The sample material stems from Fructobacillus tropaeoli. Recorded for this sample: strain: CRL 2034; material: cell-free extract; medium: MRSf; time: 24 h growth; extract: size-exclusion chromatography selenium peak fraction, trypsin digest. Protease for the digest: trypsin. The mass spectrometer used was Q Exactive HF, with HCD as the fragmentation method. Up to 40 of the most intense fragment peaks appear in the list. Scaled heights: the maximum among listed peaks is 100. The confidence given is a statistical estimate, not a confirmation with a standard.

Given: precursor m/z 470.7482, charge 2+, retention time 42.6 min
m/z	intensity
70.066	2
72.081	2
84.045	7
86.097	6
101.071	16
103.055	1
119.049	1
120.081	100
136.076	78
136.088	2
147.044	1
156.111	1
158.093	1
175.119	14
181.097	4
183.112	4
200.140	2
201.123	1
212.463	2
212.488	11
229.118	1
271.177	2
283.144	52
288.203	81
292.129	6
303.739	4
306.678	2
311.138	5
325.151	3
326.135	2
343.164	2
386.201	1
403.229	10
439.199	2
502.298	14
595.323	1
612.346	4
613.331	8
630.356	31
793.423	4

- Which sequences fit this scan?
  FYQVDIR
Match confidence: 99%

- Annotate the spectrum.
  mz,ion
175.119,y1
288.203,y2
403.229,y3
502.298,y4
630.356,y5
793.423,y6
311.138,b2
439.199,b3
158.093,y1-NH3
271.177,y2-NH3
386.201,y3-NH3
612.346,y5-H2O
613.331,y5-NH3
306.678,y5-H2O++
283.144,a2
201.123,int DI-CO
229.118,int DI
292.129,int YQ
72.081,immonium V
84.045,immonium Q-NH3
86.097,immonium L/I
101.071,immonium Q
120.081,immonium F
136.076,immonium Y

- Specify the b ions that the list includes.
  b2 and b3.

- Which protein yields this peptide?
  UDP-glucose 4-epimerase (FTRO_0070890, A0A3F3H110), residues 47 to 53.

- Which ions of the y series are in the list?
  y1, y2, y3, y4, y5 and y6.